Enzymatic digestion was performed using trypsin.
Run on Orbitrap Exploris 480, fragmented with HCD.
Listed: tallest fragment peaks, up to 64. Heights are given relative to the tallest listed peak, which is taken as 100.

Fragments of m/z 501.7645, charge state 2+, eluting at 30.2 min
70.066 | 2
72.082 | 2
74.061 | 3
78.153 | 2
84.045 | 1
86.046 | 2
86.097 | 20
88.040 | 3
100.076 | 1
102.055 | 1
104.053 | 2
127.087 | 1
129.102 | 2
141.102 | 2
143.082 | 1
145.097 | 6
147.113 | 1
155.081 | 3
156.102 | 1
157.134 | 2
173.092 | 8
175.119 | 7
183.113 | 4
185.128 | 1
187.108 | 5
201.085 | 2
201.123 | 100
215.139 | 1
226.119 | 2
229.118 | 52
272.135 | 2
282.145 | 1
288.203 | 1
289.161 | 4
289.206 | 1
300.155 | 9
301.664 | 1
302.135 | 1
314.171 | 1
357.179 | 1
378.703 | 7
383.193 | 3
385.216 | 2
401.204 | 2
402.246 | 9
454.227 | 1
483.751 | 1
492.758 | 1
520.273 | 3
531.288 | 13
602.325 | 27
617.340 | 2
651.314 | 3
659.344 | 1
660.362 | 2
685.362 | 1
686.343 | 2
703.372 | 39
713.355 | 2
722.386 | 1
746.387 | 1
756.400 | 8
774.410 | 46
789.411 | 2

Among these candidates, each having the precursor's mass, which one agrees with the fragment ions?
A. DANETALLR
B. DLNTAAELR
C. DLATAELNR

C - DLATAELNR.

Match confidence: 99%
Peak assignments: 201.123: a2 | 229.118: b2 | 774.410: y7 | 703.372: y6 | 602.325: y5 | 86.097: imm(L/I) | 531.288: y4 | 402.246: y3 | 300.155: b3 | 756.400: y7-H2O | 173.092: int. AT | 378.703: y7-H2O^2 | 175.119: y1 | 145.097: int. AT-CO | 289.161: y2 | 383.193: b4-H2O | 88.040: a1 | 74.061: imm(T) | 155.081: int. AT-H2O | 272.135: y2-NH3 | 401.204: b4 | 385.216: y3-NH3 | 686.343: y6-NH3 | 201.085: int. AE | 157.134: int. LA-CO | 685.362: y6-H2O | 302.135: int. TAE | 492.758: precursor-H2O^2 | 357.179: int. ELN | 84.045: imm(E-H2O) | 454.227: b5-H2O | 314.171: int. AEL | 185.128: int. LA | 282.145: b3-H2O | 102.055: imm(E) | 301.664: y5^2